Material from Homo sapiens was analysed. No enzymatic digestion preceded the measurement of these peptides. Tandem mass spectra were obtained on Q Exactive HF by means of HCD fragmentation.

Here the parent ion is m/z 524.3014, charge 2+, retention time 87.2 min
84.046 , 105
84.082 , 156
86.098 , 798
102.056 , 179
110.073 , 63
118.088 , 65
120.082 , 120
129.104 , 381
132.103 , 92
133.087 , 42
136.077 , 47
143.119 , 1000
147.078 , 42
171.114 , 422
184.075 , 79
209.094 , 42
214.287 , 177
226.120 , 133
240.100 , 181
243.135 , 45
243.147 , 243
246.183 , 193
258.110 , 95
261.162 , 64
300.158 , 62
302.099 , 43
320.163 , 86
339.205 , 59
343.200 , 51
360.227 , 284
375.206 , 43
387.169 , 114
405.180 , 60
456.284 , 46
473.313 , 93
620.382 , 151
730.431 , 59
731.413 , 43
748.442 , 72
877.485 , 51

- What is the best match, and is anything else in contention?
  GLEQFINKV
Confidence in the match: near certain

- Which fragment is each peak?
  y_1 118.088, y_2 246.183, y_3 360.227, y_4 473.313, y_5 620.382, y_6 748.442, y_7 877.485, b_2 171.114, b_3 300.158, y_3-NH3 343.200, y_4-NH3 456.284, y_6-NH3 731.413, a_2 143.119, internal EQ-H2O 240.100, internal LE 243.135, internal NK 243.147, internal EQ 258.110, internal FI 261.162, internal FIN 375.206, internal EQF-H2O 387.169, internal EQF 405.180, immonium E-H2O 84.046, immonium K-NH3 84.082, immonium L/I 86.098, immonium E 102.056, immonium F 120.082

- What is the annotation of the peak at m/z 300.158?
  m/z 300.158 is assigned as b_3, that is, the first 3 residues (GLE), charge 1+.

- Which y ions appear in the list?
  y1, y2, y3, y4, y5, y6 and y7.